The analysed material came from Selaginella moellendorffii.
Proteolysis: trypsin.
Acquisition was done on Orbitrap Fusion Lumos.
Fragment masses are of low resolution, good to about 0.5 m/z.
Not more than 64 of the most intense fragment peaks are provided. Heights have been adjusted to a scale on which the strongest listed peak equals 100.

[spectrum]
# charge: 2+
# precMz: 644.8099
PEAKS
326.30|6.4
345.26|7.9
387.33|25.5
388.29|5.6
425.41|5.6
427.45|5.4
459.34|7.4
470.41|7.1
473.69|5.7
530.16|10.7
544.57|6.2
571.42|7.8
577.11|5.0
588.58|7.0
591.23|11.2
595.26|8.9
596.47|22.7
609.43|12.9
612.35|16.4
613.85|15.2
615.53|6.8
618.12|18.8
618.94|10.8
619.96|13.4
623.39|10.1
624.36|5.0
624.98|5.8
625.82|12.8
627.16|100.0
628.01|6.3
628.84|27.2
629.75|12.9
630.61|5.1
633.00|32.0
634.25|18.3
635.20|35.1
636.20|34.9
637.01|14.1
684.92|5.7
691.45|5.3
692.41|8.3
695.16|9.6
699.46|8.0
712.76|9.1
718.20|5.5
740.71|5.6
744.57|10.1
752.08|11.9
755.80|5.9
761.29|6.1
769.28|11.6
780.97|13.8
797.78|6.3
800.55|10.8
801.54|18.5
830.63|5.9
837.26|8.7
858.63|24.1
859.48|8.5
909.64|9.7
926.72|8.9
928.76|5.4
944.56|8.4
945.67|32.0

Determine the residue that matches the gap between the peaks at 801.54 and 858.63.
Here the gap is 57.09, a match for glycine (G) with its residue mass of 57.02.

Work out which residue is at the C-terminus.
Lysine, i.e. K.

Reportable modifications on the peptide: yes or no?
None.

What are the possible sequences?
* ETLSGGGNNNPTK, probability 0.99

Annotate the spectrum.
326.30 (b3-18) | 345.26 (y3) | 459.34 (y4) | 470.41 (b5-18) | 530.16 (y11^2) | 699.46 (b8-17) | 744.57 (y7) | 801.54 (y8) | 830.63 (b9) | 858.63 (y9) | 859.48 (y9 iso1) | 944.56 (b10) | 945.67 (y10)

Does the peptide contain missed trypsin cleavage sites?
No missed cleavages.

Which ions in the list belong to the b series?
b9 and b10.

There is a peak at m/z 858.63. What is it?
It is y9 at m/z 858.63: the last 9 residues (GGGNNNPTK), charge 1+.